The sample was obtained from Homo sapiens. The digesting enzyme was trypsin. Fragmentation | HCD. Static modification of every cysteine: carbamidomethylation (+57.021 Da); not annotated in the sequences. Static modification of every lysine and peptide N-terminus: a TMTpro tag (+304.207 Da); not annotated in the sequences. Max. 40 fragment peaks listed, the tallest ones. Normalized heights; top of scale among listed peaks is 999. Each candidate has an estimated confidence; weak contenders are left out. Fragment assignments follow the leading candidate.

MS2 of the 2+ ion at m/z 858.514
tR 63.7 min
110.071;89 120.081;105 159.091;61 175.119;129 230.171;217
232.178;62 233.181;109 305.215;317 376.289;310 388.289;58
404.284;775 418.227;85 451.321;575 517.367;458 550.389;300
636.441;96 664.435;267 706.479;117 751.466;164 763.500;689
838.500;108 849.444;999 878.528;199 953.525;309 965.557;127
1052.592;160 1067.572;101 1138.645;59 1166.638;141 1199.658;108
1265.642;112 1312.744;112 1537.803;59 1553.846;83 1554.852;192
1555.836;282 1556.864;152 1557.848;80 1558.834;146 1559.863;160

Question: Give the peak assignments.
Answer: 404.28 (b(1)); 763.50 (y(5)); 451.32 (y(1)); 517.37 (b(2)); 305.22 (intact tag); 376.29 (a(1)); 953.53 (b(6)); 550.39 (y(2)); 664.44 (b(3)); 878.53 (y(6)); 751.47 (b(4)); 1052.59 (y(8)); 1166.64 (b(9)); 965.56 (y(7)); 706.48 (y(4)); 1312.74 (y(10)); 838.50 (b(5)); 1199.66 (y(9)); 120.08 (immonium F); 1067.57 (b(8)); 636.44 (a(3)); 1138.65 (a(9))

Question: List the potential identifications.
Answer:
1. VLFSSN(deam)GGVVK (prob. 0.99)

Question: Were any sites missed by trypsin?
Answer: Missed cleavages: none.

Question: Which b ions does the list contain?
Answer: b1, b2, b3, b4, b5, b6, b8 and b9.